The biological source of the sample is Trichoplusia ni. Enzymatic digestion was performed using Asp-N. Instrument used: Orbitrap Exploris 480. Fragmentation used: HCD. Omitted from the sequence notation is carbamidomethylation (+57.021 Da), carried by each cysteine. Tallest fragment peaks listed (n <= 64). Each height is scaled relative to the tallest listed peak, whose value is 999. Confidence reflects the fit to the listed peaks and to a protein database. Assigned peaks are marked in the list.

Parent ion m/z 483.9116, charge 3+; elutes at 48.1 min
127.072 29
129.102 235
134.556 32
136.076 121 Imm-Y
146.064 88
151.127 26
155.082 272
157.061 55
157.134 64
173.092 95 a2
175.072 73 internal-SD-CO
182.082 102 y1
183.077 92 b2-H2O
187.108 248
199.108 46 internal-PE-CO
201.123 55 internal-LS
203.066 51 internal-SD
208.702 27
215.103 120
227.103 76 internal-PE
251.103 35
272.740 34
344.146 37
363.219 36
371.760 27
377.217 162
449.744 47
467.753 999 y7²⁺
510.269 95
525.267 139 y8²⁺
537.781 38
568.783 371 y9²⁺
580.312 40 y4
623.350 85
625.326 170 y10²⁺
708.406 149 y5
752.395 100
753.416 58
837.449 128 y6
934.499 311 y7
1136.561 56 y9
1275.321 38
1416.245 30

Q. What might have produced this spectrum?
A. EALSDPEKRELY (confidence 99%)

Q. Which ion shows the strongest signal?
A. It is y7²⁺ at m/z 467.753: the last 7 residues (PEKRELY), charge 2+.